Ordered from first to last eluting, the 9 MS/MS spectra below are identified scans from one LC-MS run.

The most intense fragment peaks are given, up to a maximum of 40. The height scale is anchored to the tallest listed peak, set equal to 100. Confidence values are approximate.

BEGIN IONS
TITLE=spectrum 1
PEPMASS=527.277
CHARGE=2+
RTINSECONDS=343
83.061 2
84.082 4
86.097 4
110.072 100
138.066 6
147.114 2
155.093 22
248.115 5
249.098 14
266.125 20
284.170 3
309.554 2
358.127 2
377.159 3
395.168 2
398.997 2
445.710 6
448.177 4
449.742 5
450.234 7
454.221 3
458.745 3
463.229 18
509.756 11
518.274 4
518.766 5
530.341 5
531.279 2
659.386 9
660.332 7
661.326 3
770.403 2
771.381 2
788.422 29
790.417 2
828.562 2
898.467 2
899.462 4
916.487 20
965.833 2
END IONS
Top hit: HQEEINRK
Confidence: 99%
Also possible: none
Mods: none
Precursor neutral mass: 1052.539 Da
Marked peaks: 84.082: immonium K-NH3, 86.097: immonium L/I, 110.072: immonium H, 147.114: y1, 248.115: b2-H2O, 249.098: b2-NH3, 266.125: b2, 377.159: b3-H2O, 395.168: b3, 445.710: b7-NH3 2+, 449.742: y7-H2O 2+, 450.234: y7-NH3 2+, 454.221: b7 2+, 458.745: y7 2+, 518.274: precursor-H2O 2+, 518.766: precursor-NH3 2+, 530.341: y4, 659.386: y5, 788.422: y6, 898.467: y7-H2O, 899.462: y7-NH3, 916.487: y7

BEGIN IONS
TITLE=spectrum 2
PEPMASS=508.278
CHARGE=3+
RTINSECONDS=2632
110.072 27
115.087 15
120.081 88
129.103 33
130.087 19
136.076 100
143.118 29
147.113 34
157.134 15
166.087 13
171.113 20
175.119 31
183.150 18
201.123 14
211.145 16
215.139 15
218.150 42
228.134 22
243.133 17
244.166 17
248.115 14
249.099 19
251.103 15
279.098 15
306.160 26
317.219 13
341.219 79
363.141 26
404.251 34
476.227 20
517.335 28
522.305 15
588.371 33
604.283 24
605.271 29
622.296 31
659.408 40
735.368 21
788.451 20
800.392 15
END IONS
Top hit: QHNLELEAALSVAK
Confidence: 99%
Also possible: none
Mods: none
Precursor neutral mass: 1521.812 Da
Marked peaks: 110.072: immonium H, 129.103: y1-H2O, 130.087: y1-NH3, 143.118: int. VA-CO, 147.113: y1, 171.113: int. VA, 201.123: y2-NH3, 215.139: int. LE-CO, 218.150: y2, 228.134: int. NL, 243.133: int. LE, 248.115: b2-H2O, 249.099: b2-NH3, 317.219: y3, 363.141: b3-NH3, 404.251: y4, 476.227: b4-NH3, 517.335: y5, 588.371: y6, 604.283: b5-H2O, 605.271: b5-NH3, 622.296: b5, 659.408: y7, 788.451: y8

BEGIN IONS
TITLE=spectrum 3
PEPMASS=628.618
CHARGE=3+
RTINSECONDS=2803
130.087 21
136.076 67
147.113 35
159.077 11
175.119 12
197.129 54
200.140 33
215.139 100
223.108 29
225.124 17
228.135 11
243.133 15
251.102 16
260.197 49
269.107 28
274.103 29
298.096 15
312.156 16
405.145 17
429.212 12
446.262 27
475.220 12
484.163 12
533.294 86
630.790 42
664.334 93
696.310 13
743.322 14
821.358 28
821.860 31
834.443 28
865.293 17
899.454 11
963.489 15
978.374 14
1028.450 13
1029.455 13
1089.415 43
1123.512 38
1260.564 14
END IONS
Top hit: ELSYMHC(cam)EGIMSGELK
Confidence: 99%
Also possible: none
Mods: carbamidomethylation on C7
Precursor neutral mass: 1882.832 Da
Marked peaks: 130.087: y1-NH3, 136.076: immonium Y, 147.113: y1, 215.139: a2, 223.108: int. SY-CO, 225.124: b2-H2O, 243.133: b2, 251.102: int. SY, 260.197: y2, 269.107: int. MH, 274.103: int. SGE, 298.096: int. HC(cam), 312.156: b3-H2O, 405.145: int. MSGE, 446.262: y4, 475.220: b4-H2O, 484.163: int. HC(cam)EG, 533.294: y5, 630.790: y11 2+, 664.334: y6, 696.310: y12 2+, 743.322: b6-H2O, 821.358: y14 2+, 821.860: y14 2+ M+1, 834.443: y8, 963.489: y9, 1089.415: b9-H2O, 1123.512: y10, 1260.564: y11

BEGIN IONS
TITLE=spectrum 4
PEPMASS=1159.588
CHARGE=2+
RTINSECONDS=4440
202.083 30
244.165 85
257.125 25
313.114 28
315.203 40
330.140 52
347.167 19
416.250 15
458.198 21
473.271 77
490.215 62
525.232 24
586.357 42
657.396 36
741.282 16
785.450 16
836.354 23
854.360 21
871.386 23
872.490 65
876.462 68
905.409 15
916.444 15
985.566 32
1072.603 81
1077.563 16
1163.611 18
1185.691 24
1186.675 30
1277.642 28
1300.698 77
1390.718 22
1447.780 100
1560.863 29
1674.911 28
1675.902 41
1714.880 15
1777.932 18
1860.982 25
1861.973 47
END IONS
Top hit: SNQQGENLFDLSLSQALGTAPK
Confidence: 99%
Also possible: none
Mods: none
Precursor neutral mass: 2317.161 Da
Marked peaks: 202.083: b2, 244.165: y2, 257.125: int. QQ, 313.114: b3-NH3, 315.203: y3, 330.140: b3, 416.250: y4, 458.198: b4, 473.271: y5, 586.357: y6, 657.396: y7, 741.282: b7-NH3, 785.450: y8, 854.360: b8-NH3, 871.386: b8, 872.490: y9, 985.566: y10, 1072.603: y11, 1185.691: y12, 1300.698: y13, 1447.780: y14, 1560.863: y15, 1674.911: y16, 1675.902: y16 M+1, 1860.982: y18, 1861.973: y18 M+1

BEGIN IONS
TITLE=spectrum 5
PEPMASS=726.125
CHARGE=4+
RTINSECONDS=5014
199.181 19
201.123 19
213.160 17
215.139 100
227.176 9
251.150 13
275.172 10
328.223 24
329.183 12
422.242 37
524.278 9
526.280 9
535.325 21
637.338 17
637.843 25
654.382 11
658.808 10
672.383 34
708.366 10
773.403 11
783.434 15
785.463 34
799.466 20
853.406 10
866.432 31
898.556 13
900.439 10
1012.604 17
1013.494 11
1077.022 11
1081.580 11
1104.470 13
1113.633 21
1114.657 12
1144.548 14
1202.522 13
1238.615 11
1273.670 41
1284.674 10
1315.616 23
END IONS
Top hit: TLLVVSHSQDFMNGVC(cam)TNIIHLFQK
Confidence: 90%
Also possible: none
Mods: carbamidomethylation on C16
Precursor neutral mass: 2900.471 Da
Marked peaks: 199.181: int. LL-CO, 213.160: int. LV, 215.139: b2, 227.176: int. LL, 251.150: int. IH, 275.172: y2, 328.223: b3, 329.183: int. TNI, 422.242: y3, 526.280: int. HLFQ, 535.325: y4, 637.338: y10 2+, 637.843: y10 2+ M+1, 672.383: y5, 785.463: y6, 898.556: y7, 1012.604: y8, 1113.633: y9, 1273.670: y10

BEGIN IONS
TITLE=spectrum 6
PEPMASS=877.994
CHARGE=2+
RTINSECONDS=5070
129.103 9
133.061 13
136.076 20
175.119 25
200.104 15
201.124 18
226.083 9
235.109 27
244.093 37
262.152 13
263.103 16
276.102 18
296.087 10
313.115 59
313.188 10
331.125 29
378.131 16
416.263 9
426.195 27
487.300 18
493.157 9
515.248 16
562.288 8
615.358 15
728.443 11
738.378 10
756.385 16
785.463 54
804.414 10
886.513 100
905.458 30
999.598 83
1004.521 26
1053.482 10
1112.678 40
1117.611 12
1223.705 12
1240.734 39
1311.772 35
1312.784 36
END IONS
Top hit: DQSLAQLITGLQAQIR
Confidence: 99%
Also possible: none
Mods: none
Precursor neutral mass: 1753.973 Da
Marked peaks: 175.119: y1, 200.104: int. AQ, 201.124: int. SL, 226.083: b2-H2O, 244.093: b2, 313.115: b3-H2O, 313.188: int. LAQ, 331.125: b3, 416.263: y3, 426.195: b4-H2O, 487.300: y4, 515.248: b5, 615.358: y5, 728.443: y6, 738.378: b7-H2O, 756.385: b7, 785.463: y7, 886.513: y8, 999.598: y9, 1112.678: y10, 1223.705: y11-NH3, 1240.734: y11, 1311.772: y12, 1312.784: y12 M+1

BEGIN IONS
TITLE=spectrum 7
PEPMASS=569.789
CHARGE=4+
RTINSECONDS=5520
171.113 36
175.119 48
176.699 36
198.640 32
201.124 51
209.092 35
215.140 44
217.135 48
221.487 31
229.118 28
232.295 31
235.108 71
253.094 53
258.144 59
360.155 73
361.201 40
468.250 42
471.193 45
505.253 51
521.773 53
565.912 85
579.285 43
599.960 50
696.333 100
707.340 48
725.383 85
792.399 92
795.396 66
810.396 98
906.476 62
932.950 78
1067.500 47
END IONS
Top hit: GLIEPFDISFDHIFHFWR
Confidence: 90%
Also possible: none
Mods: none
Precursor neutral mass: 2275.127 Da
Marked peaks: 171.113: b2, 175.119: y1, 360.155: int. PFD, 361.201: y2, 521.773: y7 2+, 579.285: y8 2+, 696.333: y10 2+, 707.340: int. PFDISF, 792.399: y5, 810.396: y12 2+

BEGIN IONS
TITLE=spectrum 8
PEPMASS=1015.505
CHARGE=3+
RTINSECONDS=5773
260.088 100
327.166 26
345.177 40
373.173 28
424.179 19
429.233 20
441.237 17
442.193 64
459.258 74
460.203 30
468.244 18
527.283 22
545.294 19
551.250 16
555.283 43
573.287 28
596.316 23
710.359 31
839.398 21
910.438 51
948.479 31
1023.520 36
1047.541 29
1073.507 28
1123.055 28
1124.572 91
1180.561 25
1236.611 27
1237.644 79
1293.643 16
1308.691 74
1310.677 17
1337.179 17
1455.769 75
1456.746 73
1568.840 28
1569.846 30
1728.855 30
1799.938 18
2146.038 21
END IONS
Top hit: SDGLSILDVSEEAC(cam)LFALTLAENHPTNK
Confidence: 99%
Also possible: none
Mods: carbamidomethylation on C14
Precursor neutral mass: 3043.493 Da
Marked peaks: 260.088: b3, 345.177: y3-NH3, 373.173: b4, 429.233: int. SILD, 442.193: b5-H2O, 459.258: y4, 460.203: b5, 545.294: a6, 555.283: b6-H2O, 573.287: b6, 596.316: y5, 710.359: y6, 839.398: y7, 910.438: y8, 1023.520: y9, 1124.572: y10, 1236.611: y22 2+, 1237.644: y11, 1293.643: b24 2+, 1308.691: y12, 1455.769: y13, 1568.840: y14, 1569.846: y14 M+1, 1728.855: y15, 1799.938: y16

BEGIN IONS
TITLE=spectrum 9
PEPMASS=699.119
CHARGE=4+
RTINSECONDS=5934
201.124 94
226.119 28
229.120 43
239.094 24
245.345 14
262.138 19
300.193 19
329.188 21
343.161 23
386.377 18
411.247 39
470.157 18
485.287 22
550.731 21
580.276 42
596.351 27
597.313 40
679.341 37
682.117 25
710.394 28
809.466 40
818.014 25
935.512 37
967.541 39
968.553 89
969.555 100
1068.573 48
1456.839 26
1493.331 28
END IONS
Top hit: DIMPLFTNPQLVNELC(cam)VVIADHVR
Confidence: 90%
Also possible: none
Mods: carbamidomethylation on C16
Precursor neutral mass: 2792.447 Da
Marked peaks: 201.124: a2, 229.120: b2, 343.161: int. VNE, 411.247: y3, 597.313: y5, 710.394: y6, 809.466: y7, 1068.573: y9

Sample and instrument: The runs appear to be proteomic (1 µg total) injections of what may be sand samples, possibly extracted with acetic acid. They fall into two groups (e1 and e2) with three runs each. Proteolysis was carried out with trypsin. The technique used to fragment the peptides was HCD.